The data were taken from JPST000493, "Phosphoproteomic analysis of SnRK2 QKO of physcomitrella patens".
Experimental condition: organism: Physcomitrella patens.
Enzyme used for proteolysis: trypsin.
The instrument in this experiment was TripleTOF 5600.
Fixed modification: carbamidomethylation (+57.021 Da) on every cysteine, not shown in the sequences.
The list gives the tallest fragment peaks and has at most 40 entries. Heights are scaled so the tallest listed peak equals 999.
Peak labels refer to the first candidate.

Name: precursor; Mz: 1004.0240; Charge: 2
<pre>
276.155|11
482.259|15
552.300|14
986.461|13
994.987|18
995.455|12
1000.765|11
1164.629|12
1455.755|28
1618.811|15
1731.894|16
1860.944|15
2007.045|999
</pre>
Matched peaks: 2007.045 -> prec, 1455.755 -> b13, 1731.894 -> b15, 482.259 -> b5, 1618.811 -> b14, 1860.944 -> b16, 552.300 -> y4, 1164.629 -> y9, 276.155 -> y2
Hits:
1. (-17.03)-QVTLGFVDLLRDDYIEK [0.90]
Molecular formula: C92H143N21O29
Calculated mass: 2006.0361 Da
Intensity explained: 95%
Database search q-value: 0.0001
Order not shown by the fragments: Q1-G5, F6-D8, L9-D13